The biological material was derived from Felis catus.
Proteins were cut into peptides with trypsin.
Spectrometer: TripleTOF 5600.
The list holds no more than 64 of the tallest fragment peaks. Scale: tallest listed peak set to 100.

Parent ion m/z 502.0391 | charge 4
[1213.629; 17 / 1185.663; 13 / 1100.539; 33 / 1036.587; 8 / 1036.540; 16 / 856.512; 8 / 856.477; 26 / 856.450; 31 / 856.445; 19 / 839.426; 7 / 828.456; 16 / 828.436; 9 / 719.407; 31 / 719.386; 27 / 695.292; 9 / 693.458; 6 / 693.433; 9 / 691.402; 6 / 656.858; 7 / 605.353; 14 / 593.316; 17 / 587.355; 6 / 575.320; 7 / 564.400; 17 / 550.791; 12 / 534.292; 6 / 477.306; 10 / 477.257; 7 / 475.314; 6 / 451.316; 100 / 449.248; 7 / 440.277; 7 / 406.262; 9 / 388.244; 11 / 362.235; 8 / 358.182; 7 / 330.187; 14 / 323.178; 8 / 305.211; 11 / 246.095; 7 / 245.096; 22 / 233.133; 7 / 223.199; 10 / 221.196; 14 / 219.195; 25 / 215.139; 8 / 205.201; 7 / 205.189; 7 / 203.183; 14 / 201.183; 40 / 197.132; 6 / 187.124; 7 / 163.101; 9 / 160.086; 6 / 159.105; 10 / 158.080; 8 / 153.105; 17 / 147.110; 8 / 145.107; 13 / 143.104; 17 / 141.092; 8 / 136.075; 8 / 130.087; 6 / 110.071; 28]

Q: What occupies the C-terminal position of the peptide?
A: K (lysine).

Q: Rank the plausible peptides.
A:
1. [iTRAQ8plex]-TAQNHPM[Oxidation]LVELK[iTRAQ8plex] (secure)

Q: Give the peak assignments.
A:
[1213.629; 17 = b8 / 1185.663; 13 = ? / 1100.539; 33 = b7 / 1036.587; 8 = ? / 1036.540; 16 = b7-CH4SO / 856.512; 8 = ? / 856.477; 26 = ? / 856.450; 31 = b5 / 856.445; 19 = ? / 839.426; 7 = b5-NH3 / 828.456; 16 = a5 / 828.436; 9 = ? / 719.407; 31 = b4 / 719.386; 27 = ? / 695.292; 9 = ? / 693.458; 6 = ? / 693.433; 9 = y3 / 691.402; 6 = a4 / 656.858; 7 = b9(2+) / 605.353; 14 = b3 / 593.316; 17 = ? / 587.355; 6 = b3-H2O / 575.320; 7 = ? / 564.400; 17 = y2 / 550.791; 12 = ? / 534.292; 6 = ? / 477.306; 10 = b2 / 477.257; 7 = b6(2+) / 475.314; 6 = ? / 451.316; 100 = y1 / 449.248; 7 = ? / 440.277; 7 = ? / 406.262; 9 = b1 / 388.244; 11 = y4-NH3(2+) / 362.235; 8 = ? / 358.182; 7 = ? / 330.187; 14 = ? / 323.178; 8 = ? / 305.211; 11 = whole tag / 246.095; 7 = ? / 245.096; 22 = ? / 233.133; 7 = ? / 223.199; 10 = ? / 221.196; 14 = ? / 219.195; 25 = ? / 215.139; 8 = ? / 205.201; 7 = ? / 205.189; 7 = ? / 203.183; 14 = ? / 201.183; 40 = ? / 197.132; 6 = ? / 187.124; 7 = ? / 163.101; 9 = ? / 160.086; 6 = ? / 159.105; 10 = ? / 158.080; 8 = ? / 153.105; 17 = ? / 147.110; 8 = ? / 145.107; 13 = ? / 143.104; 17 = ? / 141.092; 8 = ? / 136.075; 8 = ? / 130.087; 6 = ? / 110.071; 28 = Imm-H]

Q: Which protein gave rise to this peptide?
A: U6 snRNA-associated Sm-like protein LSm4 (LSM4, A0ABI7YM44), residues 9 to 20.